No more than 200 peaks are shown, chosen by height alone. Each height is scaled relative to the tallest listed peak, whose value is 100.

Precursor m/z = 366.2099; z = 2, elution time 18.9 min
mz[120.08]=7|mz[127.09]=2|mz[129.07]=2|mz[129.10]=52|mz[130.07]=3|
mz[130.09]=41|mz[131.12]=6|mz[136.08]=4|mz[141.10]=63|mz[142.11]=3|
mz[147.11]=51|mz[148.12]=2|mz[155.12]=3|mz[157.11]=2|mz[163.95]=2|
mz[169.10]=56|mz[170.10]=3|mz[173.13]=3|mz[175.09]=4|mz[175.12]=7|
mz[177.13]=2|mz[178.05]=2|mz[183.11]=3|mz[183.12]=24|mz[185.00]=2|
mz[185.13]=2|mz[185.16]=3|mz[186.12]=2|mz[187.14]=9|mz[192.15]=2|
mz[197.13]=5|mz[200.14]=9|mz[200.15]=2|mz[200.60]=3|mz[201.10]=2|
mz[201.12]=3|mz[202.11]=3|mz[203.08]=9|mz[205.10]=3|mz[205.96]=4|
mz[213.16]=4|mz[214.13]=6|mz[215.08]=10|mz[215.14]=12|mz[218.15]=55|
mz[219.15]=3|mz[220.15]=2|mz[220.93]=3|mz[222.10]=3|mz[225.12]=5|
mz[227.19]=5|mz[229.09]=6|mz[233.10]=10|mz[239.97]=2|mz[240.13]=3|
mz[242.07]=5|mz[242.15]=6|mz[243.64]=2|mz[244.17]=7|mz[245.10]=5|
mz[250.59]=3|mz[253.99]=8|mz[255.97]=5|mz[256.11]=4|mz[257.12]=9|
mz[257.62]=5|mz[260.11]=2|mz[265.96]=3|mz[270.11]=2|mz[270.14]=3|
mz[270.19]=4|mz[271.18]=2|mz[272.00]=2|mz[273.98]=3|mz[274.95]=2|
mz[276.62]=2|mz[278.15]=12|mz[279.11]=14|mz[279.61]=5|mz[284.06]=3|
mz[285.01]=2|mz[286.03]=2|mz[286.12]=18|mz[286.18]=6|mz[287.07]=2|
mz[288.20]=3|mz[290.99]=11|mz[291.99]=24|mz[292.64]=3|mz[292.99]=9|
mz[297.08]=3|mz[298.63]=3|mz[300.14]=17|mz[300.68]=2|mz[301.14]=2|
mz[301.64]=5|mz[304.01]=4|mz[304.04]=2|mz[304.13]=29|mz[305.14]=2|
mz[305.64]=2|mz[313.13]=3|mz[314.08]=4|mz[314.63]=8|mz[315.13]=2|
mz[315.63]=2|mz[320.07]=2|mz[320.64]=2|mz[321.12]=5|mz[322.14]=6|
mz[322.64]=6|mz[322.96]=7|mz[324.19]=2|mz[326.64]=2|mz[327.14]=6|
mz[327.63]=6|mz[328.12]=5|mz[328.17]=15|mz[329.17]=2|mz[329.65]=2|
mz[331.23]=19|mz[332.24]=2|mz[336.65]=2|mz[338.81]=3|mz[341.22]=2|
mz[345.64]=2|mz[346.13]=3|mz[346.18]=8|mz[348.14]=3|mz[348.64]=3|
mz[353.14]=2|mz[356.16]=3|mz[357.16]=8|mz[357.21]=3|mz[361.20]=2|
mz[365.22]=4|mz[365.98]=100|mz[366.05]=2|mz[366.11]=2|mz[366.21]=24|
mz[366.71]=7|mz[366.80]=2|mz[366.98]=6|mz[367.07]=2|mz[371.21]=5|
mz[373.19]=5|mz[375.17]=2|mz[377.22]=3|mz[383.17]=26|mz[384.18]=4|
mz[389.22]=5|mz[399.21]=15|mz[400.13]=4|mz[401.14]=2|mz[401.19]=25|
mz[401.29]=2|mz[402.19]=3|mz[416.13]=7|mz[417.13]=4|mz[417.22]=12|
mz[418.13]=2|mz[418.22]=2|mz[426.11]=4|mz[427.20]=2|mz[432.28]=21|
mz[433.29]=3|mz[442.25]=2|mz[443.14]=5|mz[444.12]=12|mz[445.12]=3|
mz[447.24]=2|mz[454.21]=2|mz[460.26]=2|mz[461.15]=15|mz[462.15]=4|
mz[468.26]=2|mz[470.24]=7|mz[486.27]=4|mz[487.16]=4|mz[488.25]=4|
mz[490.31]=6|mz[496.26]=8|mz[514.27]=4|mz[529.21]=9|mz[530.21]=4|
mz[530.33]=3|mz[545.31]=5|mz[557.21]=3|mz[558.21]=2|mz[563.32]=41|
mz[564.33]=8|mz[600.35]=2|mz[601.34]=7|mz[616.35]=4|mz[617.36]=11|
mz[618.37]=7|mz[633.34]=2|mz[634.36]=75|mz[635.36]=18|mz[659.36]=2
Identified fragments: 147.11 y1 +K, 218.15 y2 +A, 331.23 y3 +I, 432.28 y4 +T, 563.32 y5 +M, 634.36 y6 +A, 169.10 b2 +PA, 300.14 b3 +M, 401.19 b4 +T, 514.27 b5 +I, 129.10 y1-H2O, 130.09 y1-NH3, 200.14 y2-H2O, 201.12 y2-NH3, 545.31 y5-H2O, 616.35 y6-H2O, 383.17 b4-H2O, 496.26 b5-H2O, 141.10 a2, 373.19 a4, 486.27 a5, 366.21 precursor^2, 175.09 internal AM-CO, 185.13 internal IA, 187.14 internal TI-CO, 197.13 internal TI-H2O, 203.08 internal AM, 205.10 internal MT-CO, 215.08 internal MT-H2O, 215.14 internal TI, 233.10 internal MT, 286.12 internal AMT-H2O, 286.18 internal TIA, 304.13 internal AMT, 328.17 internal MTI-H2O, 346.18 internal MTI, 417.22 internal AMTI, 142.11 a2 iso1, 148.12 y1 iso1, 170.10 b2 iso1, 219.15 y2 iso1, 301.14 b3 iso1, 305.14 internal AMT iso1, 329.17 internal MTI-H2O iso1, 332.24 y3 iso1, 366.71 precursor^2 iso1, 384.18 b4-H2O iso1, 402.19 b4 iso1, 418.22 internal AMTI iso1, 433.29 y4 iso1, 564.33 y5 iso1, 635.36 y6 iso1
Candidate: PAMTIAK (prob. 0.99)
Mods: none
Error: +0.7 ppm
Intensity explained: 53%
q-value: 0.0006
Taxon: Homo sapiens
Order not shown by the fragments: none

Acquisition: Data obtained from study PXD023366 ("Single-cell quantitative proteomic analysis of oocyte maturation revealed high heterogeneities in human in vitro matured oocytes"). The sample is from Homo sapiens. Sample conditions: material: oocyte (single cell); time: metaphase II; treatment: in vitro maturation. The peptides come from proteins digested with trypsin. Fragment spectra were generated by HCD and measured on Q Exactive HF.